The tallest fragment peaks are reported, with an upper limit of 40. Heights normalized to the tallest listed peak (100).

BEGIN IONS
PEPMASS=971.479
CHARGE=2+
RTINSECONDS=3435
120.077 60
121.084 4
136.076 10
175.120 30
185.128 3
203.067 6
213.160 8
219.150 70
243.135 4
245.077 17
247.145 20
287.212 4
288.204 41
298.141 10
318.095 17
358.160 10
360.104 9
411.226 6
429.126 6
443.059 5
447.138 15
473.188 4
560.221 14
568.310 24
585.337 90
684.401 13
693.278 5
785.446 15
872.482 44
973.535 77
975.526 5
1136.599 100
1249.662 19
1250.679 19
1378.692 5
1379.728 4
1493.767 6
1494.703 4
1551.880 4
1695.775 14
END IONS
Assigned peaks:
ion	m/z
y1+ +R	175.120
y2+ +I	288.204
y5+ +PAE	585.337
y6+ +V	684.401
y7+ +T	785.446
y8+ +S	872.482
y9+ +T	973.535
y10+ +Y	1136.599
y11+ +L	1249.662
y13+ +DE	1493.767
y15+ +SD	1695.775
b2+ +FV	247.145
b6+	693.278
y5-NH3+	568.310
a2+	219.150
SD internal	203.067
EL internal	243.135
DE internal	245.077
PAE internal	298.141
SDD internal	318.095
DEL internal	358.160
DDE internal	360.104
PAEI internal	411.226
SDDE internal	447.138
DDEL internal	473.188
Imm-Y	136.076
Leading candidate: FVSDDELYTSTVPAEIR
Estimated probability: 0.99
PTMs: none; Molecular formula: C86H132N20O31; Share of listed intensity explained: 82%; Cleavages seen: 11 of 16; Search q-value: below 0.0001; From protein: BMP family ABC transporter substrate-binding protein (tpn, A0A0B7GZX0); Residues: 305-321; Measured neutral mass: 1940.943 Da; Residues whose order the peaks leave open: F1-V2, S3-D4, D5-E6, P13-E15

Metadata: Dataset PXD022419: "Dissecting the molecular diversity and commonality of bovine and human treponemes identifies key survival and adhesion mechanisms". Conditions of this sample: material: cell pellet. Cleavage enzyme: trypsin. Instrument = Q Exactive.